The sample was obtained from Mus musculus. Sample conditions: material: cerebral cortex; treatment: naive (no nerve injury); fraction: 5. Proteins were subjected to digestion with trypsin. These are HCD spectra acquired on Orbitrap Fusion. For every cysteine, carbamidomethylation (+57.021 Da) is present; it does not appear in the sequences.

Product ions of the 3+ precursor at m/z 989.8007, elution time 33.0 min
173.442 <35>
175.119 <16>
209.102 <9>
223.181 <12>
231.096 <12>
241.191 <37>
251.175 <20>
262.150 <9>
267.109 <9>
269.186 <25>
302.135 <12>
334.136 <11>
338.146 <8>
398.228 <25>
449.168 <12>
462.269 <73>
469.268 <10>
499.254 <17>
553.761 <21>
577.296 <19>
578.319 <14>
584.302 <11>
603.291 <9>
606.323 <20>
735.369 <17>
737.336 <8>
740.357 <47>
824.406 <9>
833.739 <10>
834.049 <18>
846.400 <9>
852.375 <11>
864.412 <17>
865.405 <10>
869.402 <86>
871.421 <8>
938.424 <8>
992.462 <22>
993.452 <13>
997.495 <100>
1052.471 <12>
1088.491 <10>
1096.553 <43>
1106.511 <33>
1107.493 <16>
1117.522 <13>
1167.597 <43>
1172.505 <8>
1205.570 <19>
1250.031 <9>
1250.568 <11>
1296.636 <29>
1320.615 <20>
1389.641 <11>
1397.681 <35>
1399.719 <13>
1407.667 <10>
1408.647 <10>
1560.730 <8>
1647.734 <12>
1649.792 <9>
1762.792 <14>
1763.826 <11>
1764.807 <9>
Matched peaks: 175.119: y1, 262.150: y2, 462.269: y4, 577.296: y5, 740.357: y6, 869.402: y7, 997.495: y8, 499.254: y8²⁺, 1096.553: y9, 1167.597: y10, 584.302: y10²⁺, 1296.636: y11, 1397.681: y12, 1560.730: y13, 824.406: y14²⁺, 1762.792: y15, 269.186: b2, 398.228: b3, 469.268: b4, 606.323: b5, 735.369: b6, 864.412: b7, 992.462: b8, 1106.511: b9, 553.761: b9²⁺, 1205.570: b10, 603.291: b10²⁺, 1320.615: b11, 852.375: y7-NH3, 251.175: b2-H2O, 846.400: b7-H2O, 1088.491: b9-H2O, 1389.641: b12-H2O, 241.191: a2, 209.102: int(AH), 231.096: int(TE), 267.109: int(HE), 302.135: int(VDS), 338.146: int(EAH)
Proposed sequence: [Acetyl]-LLEAHEEQNVDSYTEAVKEYDSISR (85%); or something unlisted (15%)
Modified residues: acetylation on the N-terminus | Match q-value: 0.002 | Protein: Alpha-soluble NSF attachment protein (Napa, Q9DB05) | Residues: 247-271 | Taxon: Mus musculus | Measured neutral mass: 2966.380 Da | Stretches of unproven order: L1-L2, S22-I23